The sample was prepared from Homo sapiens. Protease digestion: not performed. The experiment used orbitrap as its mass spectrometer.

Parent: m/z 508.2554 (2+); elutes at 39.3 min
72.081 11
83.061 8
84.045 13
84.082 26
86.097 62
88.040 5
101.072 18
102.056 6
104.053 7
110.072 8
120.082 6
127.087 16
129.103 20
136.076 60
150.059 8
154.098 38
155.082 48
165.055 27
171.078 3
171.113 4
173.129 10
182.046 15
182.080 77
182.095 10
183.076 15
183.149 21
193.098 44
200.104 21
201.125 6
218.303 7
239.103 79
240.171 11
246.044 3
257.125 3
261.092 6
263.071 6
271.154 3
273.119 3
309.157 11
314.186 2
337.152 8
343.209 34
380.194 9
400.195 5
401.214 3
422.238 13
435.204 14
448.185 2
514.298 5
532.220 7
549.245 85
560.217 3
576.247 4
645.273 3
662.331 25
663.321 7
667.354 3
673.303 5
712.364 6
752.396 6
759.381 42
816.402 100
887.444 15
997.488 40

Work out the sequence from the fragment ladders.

The precursor appears at m/z 508.2554 with charge 2+; its neutral mass is 1014.496 Da.

For the y series, read from the C-terminus and start from water plus a proton (19.018):
y1 150.059: +131.041 = M
y3 435.204: +285.145 = possibly E + R, or V + W (order not shown)
y4 549.245: +114.041 = N
y5 662.331: +113.086 = L/I
y6 759.381: +97.050 = P
y7 816.402: +57.021 = G
y8 887.444: +71.042 = A
Subtract the last y ion from the whole peptide (MH+): 128.06 = Q

b ladder (N-terminus first), start = proton (1.007):
b2 200.104: +199.097 = possibly A + Q (order not shown)
b3 257.125: +57.021 = G

These singly charged ions give only part of the sequence: QAGPLN[285.145]M. Each L may be isoleucine.

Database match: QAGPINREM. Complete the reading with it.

285.145 = RE (calculated 285.144)
The whole peptide comes to 1014.492 Da, against 1014.496 measured.

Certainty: confident
Ion assignments:
816.402: y(7)
549.245: y(4)
86.097: immonium L/I
759.381: y(6)
662.331: y(5)
200.104: b(2)
101.072: a(1)
183.076: b(2)-NH3
887.444: y(8)
435.204: y(3)
84.045: immonium E-H2O
182.095: b(2)-H2O
380.194: y(6)²⁺
337.152: b(4)-NH3
150.059: y(1)
104.053: immonium M
532.220: y(4)-NH3
102.056: immonium E
261.092: y(2)-H2O
400.195: y(7)-NH3²⁺
257.125: b(3)